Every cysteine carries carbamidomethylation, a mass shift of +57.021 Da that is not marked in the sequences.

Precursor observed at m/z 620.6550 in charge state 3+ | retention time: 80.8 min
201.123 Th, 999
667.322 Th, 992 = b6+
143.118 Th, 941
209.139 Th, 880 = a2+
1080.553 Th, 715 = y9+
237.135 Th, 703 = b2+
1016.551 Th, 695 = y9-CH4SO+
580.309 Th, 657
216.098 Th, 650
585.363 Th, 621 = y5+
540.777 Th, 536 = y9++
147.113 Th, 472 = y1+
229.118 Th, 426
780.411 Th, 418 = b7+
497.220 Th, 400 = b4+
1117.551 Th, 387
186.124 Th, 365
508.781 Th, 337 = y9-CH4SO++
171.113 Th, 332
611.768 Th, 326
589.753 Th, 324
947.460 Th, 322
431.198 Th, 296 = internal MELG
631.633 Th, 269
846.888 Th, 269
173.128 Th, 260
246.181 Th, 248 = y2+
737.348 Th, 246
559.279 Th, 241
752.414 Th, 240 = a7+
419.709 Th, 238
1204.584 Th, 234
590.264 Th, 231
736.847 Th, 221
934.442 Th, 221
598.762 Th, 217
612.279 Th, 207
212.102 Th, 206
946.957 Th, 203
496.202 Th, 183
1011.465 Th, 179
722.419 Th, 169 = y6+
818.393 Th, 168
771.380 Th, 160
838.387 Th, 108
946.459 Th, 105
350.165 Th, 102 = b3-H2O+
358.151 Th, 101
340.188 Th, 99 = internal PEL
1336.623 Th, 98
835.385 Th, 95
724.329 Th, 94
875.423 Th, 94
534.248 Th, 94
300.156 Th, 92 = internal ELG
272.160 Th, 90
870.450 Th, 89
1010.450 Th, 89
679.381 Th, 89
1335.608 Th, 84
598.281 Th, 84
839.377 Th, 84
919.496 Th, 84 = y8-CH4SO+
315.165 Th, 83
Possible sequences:
1) HVMELGIPNM[+15.9949]HPELVK	99%
Formula: C82H134N22O23S2; Calculated monoisotopic mass: 1858.9434 Da; Error: -0.1 ppm; Explained intensity: 42%; Bond coverage: 8 of 15; Protein's organism: Bdellovibrio bacteriovorus

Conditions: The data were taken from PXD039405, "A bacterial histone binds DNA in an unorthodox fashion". Sample details: organism: Bdellovibrio bacteriovorus; material: cells; extract: whole cell extract; method: Q Exactive, HCD, 120 min gradient. The peptides come from proteins digested with trypsin. Method used for fragmentation: HCD.